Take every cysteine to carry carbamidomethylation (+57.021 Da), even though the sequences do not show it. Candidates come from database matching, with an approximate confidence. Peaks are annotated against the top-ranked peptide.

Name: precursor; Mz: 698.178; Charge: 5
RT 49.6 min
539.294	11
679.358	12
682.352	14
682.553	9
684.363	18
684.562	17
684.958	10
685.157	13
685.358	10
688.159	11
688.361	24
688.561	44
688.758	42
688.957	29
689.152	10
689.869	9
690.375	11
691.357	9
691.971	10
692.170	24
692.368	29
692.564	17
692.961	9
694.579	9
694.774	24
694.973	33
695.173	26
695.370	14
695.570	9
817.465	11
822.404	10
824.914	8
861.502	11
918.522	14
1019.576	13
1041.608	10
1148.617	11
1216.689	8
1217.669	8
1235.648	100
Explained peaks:
ion	m/z
y8	918.522
y9 +T	1019.576
y10 +E	1148.617
y11 +S	1235.648
parent-H2O(5+)	694.579
parent-NH3(5+)	694.774
parent-NH3(5+)+i	694.973
parent-NH3(5+)+2i	695.173
parent-NH3(5+)+3i	695.370
Potential peptides:
* (carb)-M(ox)FRRPVLQVLRQFVRHESETTTSLVLER	weak
Measured neutral mass: 3485.854 Da

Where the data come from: The sample was sourced from Homo sapiens. enzyme=trypsin. For these spectra the fragmentation method was HCD.